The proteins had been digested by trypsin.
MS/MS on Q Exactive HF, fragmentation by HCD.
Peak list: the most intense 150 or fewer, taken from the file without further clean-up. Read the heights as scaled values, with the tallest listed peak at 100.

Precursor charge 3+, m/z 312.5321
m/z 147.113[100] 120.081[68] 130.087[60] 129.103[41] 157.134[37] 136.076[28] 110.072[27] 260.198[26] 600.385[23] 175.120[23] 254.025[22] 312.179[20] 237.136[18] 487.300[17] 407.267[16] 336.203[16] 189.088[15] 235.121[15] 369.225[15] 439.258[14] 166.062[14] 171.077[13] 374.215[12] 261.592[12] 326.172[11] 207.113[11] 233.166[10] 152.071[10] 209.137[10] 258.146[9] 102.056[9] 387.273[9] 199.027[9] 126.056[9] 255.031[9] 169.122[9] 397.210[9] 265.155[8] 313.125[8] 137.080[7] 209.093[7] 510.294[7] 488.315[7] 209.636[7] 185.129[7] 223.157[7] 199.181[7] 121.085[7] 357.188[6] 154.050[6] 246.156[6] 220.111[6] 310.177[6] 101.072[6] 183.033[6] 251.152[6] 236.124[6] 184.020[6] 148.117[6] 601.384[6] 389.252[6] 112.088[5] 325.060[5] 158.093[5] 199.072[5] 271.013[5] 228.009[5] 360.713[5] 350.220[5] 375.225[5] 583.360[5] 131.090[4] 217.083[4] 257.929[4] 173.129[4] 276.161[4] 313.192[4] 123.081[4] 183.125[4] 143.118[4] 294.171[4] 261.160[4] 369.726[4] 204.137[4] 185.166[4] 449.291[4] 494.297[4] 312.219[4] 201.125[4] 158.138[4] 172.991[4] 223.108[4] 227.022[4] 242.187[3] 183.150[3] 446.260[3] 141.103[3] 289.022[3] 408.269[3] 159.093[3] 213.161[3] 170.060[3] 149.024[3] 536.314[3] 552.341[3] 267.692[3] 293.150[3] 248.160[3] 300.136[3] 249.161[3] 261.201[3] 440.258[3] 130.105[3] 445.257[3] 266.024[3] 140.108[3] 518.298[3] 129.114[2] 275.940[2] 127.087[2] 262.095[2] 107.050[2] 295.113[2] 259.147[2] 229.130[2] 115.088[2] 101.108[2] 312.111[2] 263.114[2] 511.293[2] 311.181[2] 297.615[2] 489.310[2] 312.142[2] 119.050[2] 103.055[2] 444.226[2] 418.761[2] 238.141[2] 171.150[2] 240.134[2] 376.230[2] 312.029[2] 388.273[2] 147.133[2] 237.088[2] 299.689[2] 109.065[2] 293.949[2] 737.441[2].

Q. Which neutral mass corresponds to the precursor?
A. Result 934.574 Da; calc: (m/z − 1.00728) × 3.

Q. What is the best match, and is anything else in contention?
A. VVHIIQAR (very high)

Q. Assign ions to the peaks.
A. 175.12 is y1, 246.16 is y2, 374.22 is y3, 487.30 is y4, 600.39 is y5, 737.44 is y6, 369.23 is y6^2, 418.76 is y7^2, 336.20 is b3, 449.29 is b4, 158.09 is y1-NH3, 229.13 is y2-NH3, 357.19 is y3-NH3, 583.36 is y5-NH3, 360.71 is y6-NH3^2, 171.15 is a2, 101.07 is Q immonium, 110.07 is H immonium, 112.09 is R-NH3 immonium, 129.11 is R immonium, 369.73 is y6^2 M+1, 601.38 is y5 M+1

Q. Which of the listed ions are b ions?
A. b3 and b4.

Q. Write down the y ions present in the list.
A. y1, y2, y3, y4, y5, y6 and y7.